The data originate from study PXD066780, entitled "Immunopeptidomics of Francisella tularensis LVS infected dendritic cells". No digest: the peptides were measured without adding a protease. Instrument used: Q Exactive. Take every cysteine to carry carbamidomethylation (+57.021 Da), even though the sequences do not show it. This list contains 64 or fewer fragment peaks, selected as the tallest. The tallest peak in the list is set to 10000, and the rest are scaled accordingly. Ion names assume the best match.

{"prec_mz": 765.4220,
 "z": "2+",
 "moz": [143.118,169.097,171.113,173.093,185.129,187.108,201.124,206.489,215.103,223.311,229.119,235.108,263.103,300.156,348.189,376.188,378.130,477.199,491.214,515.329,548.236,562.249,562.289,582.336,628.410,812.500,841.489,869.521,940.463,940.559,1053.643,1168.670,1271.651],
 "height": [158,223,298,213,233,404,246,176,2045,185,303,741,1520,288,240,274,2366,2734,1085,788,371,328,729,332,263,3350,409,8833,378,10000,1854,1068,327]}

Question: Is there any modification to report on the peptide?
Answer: No, there is none to report.

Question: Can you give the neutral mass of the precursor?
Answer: 1528.829 Da, i.e. (m/z − 1.00728) × 2.

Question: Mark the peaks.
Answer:
- 515.329: y5
- 628.410: y6
- 812.500: y8
- 869.521: y9
- 940.559: y10
- 1053.643: y11
- 1168.670: y12
- 215.103: b2
- 477.199: b4
- 187.108: a2
- 185.129: internal-IA
- 201.124: internal-SI
- 229.119: internal-DI
- 235.108: internal-DF-CO
- 263.103: internal-DF
- 300.156: internal-DIA
- 376.188: internal-FDI
- 378.130: internal-DFD
- 491.214: internal-DFDI
- 582.336: internal-PSIRGA

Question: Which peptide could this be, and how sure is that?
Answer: VDFDIAGPSIRGALV - confident, 99%

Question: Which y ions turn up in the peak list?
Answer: y5, y6, y8, y9, y10, y11 and y12.

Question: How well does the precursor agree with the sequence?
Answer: By calculation the m/z is 765.4197, which means an error of +2.9 ppm.

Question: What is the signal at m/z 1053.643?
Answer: It is y11 at m/z 1053.643: the last 11 residues (IAGPSIRGALV), charge 1+.

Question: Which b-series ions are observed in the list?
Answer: b2 and b4.